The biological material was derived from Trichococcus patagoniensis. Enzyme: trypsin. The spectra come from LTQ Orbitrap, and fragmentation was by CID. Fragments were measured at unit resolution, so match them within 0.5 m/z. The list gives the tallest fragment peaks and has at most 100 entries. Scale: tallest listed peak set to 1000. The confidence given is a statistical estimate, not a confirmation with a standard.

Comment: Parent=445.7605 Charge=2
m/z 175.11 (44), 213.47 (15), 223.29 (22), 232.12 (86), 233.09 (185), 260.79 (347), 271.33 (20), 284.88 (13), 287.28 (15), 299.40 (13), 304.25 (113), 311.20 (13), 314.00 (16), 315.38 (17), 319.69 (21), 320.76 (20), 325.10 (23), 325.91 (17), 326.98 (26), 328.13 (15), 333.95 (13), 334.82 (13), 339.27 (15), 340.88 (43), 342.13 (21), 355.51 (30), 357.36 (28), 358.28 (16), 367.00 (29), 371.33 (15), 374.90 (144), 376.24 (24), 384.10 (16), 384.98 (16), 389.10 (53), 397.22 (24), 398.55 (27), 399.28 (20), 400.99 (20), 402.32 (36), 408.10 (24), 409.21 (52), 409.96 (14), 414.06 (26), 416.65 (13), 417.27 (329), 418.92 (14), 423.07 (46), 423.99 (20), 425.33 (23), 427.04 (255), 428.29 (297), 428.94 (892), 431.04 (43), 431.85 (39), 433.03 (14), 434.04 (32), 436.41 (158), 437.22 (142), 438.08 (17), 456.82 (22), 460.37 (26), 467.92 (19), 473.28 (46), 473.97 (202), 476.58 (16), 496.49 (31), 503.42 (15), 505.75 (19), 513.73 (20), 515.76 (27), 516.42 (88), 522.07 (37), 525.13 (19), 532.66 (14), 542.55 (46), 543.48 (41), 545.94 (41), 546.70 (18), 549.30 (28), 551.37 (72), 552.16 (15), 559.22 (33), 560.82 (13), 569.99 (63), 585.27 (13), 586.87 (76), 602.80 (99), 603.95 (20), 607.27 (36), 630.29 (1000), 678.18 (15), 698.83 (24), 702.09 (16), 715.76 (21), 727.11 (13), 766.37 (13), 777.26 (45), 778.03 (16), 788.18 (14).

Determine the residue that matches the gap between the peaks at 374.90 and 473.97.
The two peaks differ by 99.07; this matches valine (V), residue mass 99.07.

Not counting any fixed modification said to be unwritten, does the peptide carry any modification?
No, none.

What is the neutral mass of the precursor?
With 1.00728 as the proton mass, (m/z − 1.00728) × 2 = 889.506 Da.

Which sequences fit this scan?
#1 LFNVLER (prob. 99%)

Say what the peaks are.
175.11 y1; 233.09 a2; 260.79 b2; 304.25 y2; 374.90 b3; 417.27 y3; 436.41 p-H2O 2+; 473.97 b4; 516.42 y4; 630.29 y5; 777.26 y6